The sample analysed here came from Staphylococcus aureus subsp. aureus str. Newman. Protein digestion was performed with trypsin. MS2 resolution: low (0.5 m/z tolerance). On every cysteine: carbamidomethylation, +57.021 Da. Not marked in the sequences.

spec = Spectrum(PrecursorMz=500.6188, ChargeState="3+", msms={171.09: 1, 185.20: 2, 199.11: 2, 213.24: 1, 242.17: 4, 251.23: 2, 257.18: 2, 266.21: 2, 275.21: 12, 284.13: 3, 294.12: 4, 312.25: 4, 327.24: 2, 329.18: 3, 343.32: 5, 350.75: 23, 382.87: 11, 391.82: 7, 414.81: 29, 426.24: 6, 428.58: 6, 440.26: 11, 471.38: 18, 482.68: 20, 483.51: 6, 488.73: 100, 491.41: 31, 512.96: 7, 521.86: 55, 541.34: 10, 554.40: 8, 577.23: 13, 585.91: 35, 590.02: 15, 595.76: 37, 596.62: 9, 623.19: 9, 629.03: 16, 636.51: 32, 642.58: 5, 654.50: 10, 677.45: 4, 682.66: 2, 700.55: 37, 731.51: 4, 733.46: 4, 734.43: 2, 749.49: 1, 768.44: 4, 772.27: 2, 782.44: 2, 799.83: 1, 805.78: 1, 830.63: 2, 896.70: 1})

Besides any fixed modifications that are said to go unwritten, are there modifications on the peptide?
Nope.

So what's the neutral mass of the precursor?
M = (m/z − 1.00728) × 3 = 1498.835 Da.

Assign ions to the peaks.
275.21 (y2 +KK) | 700.55 (y6) | 350.75 (y6^2+) | 414.81 (y7^2+ +K) | 471.38 (y8^2+ +L) | 521.86 (y9^2+ +T) | 585.91 (y10^2+ +Q) | 642.58 (y11^2+ +I) | 257.18 (y2-H2O) | 512.96 (y9-H2O^2+) | 312.25 (b3-H2O) | 541.34 (b5-H2O) | 391.82 (b7-H2O^2+) | 440.26 (b4-H2O or b8-H2O^2+)

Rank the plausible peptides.
ESIQTLKPVNDKK
Match probability: 0.99

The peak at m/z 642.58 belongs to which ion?
That's y11^2+ at m/z 642.58, in other words the last 11 residues (IQTLKPVNDKK), charge 2+.

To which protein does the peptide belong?
5-methyltetrahydrofolate-homocysteine methyltransferase (metH, A0A0H3KAS5), residues 280 to 292.

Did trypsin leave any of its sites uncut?
The missed-cleavage count is 1, with no cut after K12.